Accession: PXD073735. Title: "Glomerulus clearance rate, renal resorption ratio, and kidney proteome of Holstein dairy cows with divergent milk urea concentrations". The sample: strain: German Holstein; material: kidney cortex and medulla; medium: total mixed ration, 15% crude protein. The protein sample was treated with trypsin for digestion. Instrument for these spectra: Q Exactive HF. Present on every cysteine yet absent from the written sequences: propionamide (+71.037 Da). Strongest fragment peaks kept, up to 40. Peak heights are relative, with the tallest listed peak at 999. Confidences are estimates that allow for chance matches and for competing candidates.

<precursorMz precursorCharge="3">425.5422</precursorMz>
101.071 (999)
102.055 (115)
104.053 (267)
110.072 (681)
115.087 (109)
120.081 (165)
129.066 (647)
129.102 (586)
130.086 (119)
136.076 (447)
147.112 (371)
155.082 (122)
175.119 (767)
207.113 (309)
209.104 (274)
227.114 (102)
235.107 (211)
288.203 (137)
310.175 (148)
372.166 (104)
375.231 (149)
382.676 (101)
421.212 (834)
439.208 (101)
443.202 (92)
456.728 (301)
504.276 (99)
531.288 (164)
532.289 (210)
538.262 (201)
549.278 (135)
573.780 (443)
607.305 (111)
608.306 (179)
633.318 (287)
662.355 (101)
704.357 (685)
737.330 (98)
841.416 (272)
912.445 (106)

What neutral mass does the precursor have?
1273.605 Da = 3 × (m/z − 1.00728).

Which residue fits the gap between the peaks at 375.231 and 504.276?
The gap amounts to 129.045; the matching residue is glutamate (E) at residue mass 129.043.

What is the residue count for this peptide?
Length: 12 residues.

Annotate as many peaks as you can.
y1+ +R = 175.119, y2+ +I = 288.203, y3+ +S = 375.231, y4+ +E = 504.276, y5+ +E = 633.318, y6+ +A = 704.357, y7+ +H = 841.416, y7++ = 421.212, y8+ +A = 912.445, y8++ = 456.728, y9++ +Y = 538.262, y10++ +A = 573.780, b2+ +GA = 129.066, a2+ = 101.071, int. AY-CO = 207.113, int. AH = 209.104, int. AY = 235.107, int. YAH = 372.166, int. AYAH = 443.202, Imm-E = 102.055, Imm-H = 110.072, Imm-Y = 136.076

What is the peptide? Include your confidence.
GAAYAHAEESIR
Confidence in the match: 99%

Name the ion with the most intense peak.
mz=101.071; ion=a2+; description=the first 2 residues (GA), charge 1+, minus CO

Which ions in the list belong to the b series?
b2.